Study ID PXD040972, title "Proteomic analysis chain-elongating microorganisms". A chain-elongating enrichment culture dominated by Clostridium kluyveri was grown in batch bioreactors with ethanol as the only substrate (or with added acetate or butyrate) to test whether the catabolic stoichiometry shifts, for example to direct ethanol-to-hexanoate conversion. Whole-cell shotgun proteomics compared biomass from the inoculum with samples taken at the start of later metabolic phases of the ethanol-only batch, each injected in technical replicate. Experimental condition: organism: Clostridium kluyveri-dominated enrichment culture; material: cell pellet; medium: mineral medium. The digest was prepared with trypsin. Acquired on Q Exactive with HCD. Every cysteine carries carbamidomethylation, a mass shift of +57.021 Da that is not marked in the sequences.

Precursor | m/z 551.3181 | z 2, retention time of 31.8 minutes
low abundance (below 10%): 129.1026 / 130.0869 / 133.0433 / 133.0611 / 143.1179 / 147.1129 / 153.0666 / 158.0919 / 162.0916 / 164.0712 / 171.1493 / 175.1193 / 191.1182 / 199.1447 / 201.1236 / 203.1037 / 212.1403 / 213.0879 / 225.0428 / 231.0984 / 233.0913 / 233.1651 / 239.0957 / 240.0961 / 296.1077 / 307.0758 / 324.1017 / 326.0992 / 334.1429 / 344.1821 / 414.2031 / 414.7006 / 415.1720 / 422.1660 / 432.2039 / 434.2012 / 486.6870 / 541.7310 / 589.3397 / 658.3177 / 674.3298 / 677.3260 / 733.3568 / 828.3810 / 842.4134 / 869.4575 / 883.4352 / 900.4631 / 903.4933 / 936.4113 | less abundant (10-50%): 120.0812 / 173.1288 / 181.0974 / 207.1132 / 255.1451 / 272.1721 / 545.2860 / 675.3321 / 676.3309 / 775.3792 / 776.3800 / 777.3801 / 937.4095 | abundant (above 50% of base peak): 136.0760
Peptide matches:
#1 VVSNLTNNIK (confidence 85%)
Elemental formula: C47H84N14O16
Theoretical neutral mass: 1100.6190 Da
Precursor error: +2.4 ppm
Intensity explained: 6%
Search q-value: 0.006
Order taken from the database: S3-L5, T6-I9
Assigned peaks: 147.1129 y1 | 589.3397 y5 | 903.4933 y8 | 199.1447 b2 | 129.1026 y1-H2O | 130.0869 y1-NH3 | 171.1493 a2
Probable second peptide in the scan: YCTELCPR [z=2] - 175.1193 y1 | 272.1721 y2 | 324.1017 b2 | 432.2039 y3 | 545.2860 y4 | 674.3298 y5 | 775.3792 y6